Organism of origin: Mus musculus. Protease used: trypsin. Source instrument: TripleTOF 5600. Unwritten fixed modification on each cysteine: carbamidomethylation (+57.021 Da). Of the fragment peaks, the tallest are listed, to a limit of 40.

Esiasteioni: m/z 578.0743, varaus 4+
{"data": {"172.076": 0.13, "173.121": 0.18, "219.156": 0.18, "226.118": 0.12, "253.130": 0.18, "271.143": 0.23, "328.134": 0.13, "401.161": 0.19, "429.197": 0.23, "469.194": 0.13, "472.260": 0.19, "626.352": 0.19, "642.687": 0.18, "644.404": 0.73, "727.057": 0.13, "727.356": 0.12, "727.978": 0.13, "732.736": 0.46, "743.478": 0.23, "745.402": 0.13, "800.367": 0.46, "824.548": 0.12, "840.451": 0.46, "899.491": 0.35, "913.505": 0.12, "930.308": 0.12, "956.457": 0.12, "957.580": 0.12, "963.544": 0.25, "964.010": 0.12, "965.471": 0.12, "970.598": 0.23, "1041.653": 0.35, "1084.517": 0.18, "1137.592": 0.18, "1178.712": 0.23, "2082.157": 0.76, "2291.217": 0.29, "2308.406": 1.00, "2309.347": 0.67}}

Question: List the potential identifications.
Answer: INGVFVDKEEHAQVVELVRK
Confidence in the match: secure

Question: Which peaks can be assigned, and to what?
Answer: {"644.404": "y5", "743.478": "y6 +V", "970.598": "y8 +QV", "1041.653": "y9 +A", "1178.712": "y10 +H", "840.451": "y14(2+)", "963.544": "y16(2+) +FV", "642.687": "y16(3+)", "2082.157": "y18 +GV", "732.736": "y19(3+) +N", "745.402": "b7", "824.548": "y7-H2O", "271.143": "NGV internal"}

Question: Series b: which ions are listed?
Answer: b7.

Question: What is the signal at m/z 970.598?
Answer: For m/z 970.598, the assignment is y8: the last 8 residues (QVVELVRK), charge 1+.